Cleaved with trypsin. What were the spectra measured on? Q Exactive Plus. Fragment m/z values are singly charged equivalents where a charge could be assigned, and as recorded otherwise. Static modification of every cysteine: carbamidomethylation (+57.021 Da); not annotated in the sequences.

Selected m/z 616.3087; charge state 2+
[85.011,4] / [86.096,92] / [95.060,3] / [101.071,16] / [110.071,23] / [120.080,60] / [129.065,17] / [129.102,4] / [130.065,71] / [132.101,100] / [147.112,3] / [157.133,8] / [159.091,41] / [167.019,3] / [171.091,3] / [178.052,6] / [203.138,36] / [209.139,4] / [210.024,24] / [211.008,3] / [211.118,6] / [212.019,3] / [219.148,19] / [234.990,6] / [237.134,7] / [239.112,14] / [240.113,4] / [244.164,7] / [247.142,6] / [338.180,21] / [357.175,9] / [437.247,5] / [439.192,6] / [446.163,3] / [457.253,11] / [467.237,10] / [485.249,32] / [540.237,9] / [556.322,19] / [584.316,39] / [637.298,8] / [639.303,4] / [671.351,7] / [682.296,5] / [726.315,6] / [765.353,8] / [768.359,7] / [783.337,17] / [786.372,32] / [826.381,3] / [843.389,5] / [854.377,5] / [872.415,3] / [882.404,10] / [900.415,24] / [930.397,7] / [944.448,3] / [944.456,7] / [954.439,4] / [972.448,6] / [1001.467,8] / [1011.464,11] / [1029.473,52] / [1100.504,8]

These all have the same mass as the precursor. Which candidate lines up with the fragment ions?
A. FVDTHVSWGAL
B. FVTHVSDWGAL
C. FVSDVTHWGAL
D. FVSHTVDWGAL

B, i.e. FVTHVSDWGAL.

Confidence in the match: 99%
Peak annotations: y_1 at 132.101 | imm. L/I at 86.096 | imm. F at 120.080 | b_9 at 1029.473 | imm. W at 159.091 | b_5 at 584.316 | y_2 at 203.138 | b_7 at 786.372 | b_4 at 485.249 | imm. H at 110.071 | int VTH at 338.180 | a_2 at 219.148 | a_5 at 556.322 | int GA at 129.065 | int GA-CO at 101.071 | int TH at 239.112 | a_4 at 457.253 | b_9-H2O at 1011.464 | b_4-H2O at 467.237 | b_10 at 1100.504 | a_8 at 944.456 | int HV at 237.134 | b_6 at 671.351 | b_7-H2O at 768.359 | b_2 at 247.142 | int HVSD at 439.192 | int TH-CO at 211.118 | b_8 at 972.448 | int VTHV at 437.247 | int HV-CO at 209.139 | b_8-H2O at 954.439 | int TH iso1 at 240.113 | int SDWG at 446.163